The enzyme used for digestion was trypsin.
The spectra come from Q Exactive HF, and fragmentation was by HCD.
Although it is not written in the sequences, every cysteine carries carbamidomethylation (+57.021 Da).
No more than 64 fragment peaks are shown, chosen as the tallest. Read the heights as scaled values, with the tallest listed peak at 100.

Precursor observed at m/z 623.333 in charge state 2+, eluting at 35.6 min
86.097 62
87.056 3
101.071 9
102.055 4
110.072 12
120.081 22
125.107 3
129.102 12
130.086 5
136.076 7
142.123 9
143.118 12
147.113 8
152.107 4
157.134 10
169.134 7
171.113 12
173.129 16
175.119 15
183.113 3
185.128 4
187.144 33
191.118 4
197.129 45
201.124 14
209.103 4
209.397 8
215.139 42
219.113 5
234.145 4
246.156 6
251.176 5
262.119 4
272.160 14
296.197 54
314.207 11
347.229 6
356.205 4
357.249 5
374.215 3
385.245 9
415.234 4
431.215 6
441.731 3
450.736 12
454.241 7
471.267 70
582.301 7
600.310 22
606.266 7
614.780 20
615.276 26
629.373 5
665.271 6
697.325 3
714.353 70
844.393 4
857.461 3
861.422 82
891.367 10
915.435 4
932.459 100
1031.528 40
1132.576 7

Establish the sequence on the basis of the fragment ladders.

Converting the precursor at m/z 623.333 (2+) to neutral mass gives 1244.651 Da.

From the C-terminus, the y series, with water plus one proton (19.018) as its origin:
y1 175.119: +156.101 = R
y2 246.156: +71.037 = A
y3 374.215: +128.059 = Q
y4 471.267: +97.052 = P
y5 600.310: +129.043 = E
y6 714.353: +114.043 = N
y7 861.422: +147.069 = F
y8 932.459: +71.037 = A
y9 1031.528: +99.069 = V
y10 1132.576: +101.048 = T
From the end of the y ladder to the whole peptide (MH+): 113.08 = L/I

From a start of one proton (1.007), the b ions read from the N-terminal end:
b2 215.139: +214.132 = a gap consistent with L/I + T
b3 314.207: +99.068 = V
b4 385.245: +71.038 = A

Matched to LTVAFNEPQAR, 1244.651 Da calc. Telling L from I takes more than these masses.

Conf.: 99%
Peak assignments:
y1: 175.119
y2: 246.156
y3: 374.215
y4: 471.267
y5: 600.310
y6: 714.353
y7: 861.422
y7++: 431.215
y8: 932.459
y9: 1031.528
y10: 1132.576
b2: 215.139
b3: 314.207
b4: 385.245
y3-H2O: 356.205
y4-NH3: 454.241
y5-H2O: 582.301
y6-NH3: 697.325
y7-NH3: 844.393
y8-NH3: 915.435
b2-H2O: 197.129
b3-H2O: 296.197
a2: 187.144
a4: 357.249
VA-CO internal: 143.118
VA internal: 171.113
TV-CO internal: 173.129
TV-H2O internal: 183.113
AF-CO internal: 191.118
TV internal: 201.124
AF internal: 219.113
FN internal: 262.119
TVA internal: 272.160
imm(L/I): 86.097
imm(N): 87.056
imm(Q): 101.071
imm(E): 102.055
imm(F): 120.081